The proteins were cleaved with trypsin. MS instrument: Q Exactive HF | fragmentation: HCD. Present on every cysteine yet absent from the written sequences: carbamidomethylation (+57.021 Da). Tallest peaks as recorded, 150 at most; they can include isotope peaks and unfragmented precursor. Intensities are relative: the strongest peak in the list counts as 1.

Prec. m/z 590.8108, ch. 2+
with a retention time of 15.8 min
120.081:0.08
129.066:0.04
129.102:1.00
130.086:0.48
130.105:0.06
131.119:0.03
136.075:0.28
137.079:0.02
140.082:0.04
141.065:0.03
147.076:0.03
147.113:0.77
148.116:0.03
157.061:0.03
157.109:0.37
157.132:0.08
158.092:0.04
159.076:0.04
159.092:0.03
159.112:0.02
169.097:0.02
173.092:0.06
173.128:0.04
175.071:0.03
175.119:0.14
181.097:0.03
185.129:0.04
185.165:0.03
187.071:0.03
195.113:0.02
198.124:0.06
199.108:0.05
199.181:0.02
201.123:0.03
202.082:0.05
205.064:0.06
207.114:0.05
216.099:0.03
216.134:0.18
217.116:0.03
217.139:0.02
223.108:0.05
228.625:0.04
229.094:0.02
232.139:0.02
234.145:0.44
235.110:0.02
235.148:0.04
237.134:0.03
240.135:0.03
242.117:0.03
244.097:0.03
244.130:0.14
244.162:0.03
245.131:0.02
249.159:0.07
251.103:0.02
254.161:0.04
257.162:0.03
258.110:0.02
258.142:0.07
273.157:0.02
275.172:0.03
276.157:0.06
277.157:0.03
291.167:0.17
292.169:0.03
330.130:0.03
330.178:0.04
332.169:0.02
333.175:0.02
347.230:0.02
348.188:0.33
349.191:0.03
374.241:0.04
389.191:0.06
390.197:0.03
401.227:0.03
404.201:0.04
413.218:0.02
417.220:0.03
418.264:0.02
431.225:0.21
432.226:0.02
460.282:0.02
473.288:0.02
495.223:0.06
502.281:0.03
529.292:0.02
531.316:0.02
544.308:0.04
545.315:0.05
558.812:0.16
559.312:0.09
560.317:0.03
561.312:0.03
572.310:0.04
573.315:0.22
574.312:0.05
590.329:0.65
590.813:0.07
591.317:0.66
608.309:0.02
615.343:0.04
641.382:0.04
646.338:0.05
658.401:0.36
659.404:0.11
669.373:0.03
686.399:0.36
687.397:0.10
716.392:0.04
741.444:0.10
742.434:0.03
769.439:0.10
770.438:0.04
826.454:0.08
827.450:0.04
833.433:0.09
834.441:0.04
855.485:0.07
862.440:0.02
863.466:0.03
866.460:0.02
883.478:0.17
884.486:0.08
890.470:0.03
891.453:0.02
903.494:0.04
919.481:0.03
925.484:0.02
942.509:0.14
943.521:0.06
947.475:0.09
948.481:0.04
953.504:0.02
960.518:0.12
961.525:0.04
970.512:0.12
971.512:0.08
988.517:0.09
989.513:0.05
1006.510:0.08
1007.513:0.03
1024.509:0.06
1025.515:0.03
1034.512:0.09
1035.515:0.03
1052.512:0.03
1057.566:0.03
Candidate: RPFTAIM(+15.99)GGSK, probability 0.99
Mods: oxidation on M7
Theoretical neutral mass: 1179.6070 Da
Share of listed intensity explained: 58%
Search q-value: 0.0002
Annotation:
147.113 y1+
234.145 y2+
291.167 y3+
348.188 y4+
495.223 y5+
608.309 y6+
1024.509 y10+
254.161 b2+
401.227 b3+
502.281 b4+
573.315 b5+
686.399 b6+
833.433 b7+
417.220 b7++
947.475 b9+
1034.512 b10+
129.102 y1-H2O+
130.086 y1-NH3+
216.134 y2-H2O+
217.116 y2-NH3+
273.157 y3-H2O+
330.178 y4-H2O+
431.225 y5-CH4SO+
544.308 y6-CH4SO+
615.343 y7-CH4SO+
716.392 y8-CH4SO+
863.466 y9-CH4SO+
960.518 y10-CH4SO+
1006.510 y10-H2O+
237.134 b2-NH3+
669.373 b6-NH3+
769.439 b7-CH4SO+
826.454 b8-CH4SO+
883.478 b9-CH4SO+
970.512 b10-CH4SO+
658.401 a6+
919.481 a9+
558.812 p-CH4SO++
590.813 p++
202.082 int. GGS
120.081 F immonium
130.105 y1-H2O+ 13C
148.116 y1+ 13C
217.139 y2-H2O+ 13C
235.148 y2+ 13C
292.169 y3+ 13C
349.191 y4+ 13C
432.226 y5-CH4SO+ 13C
559.312 p-CH4SO++ 13C
574.312 b5+ 13C
659.404 a6+ 13C
687.397 b6+ 13C
770.438 b7-CH4SO+ 13C
827.450 b8-CH4SO+ 13C
834.441 b7+ 13C
884.486 b9-CH4SO+ 13C
948.481 b9+ 13C
961.525 y10-CH4SO+ 13C
971.512 b10-CH4SO+ 13C
1007.513 y10-H2O+ 13C
1025.515 y10+ 13C
1035.515 b10+ 13C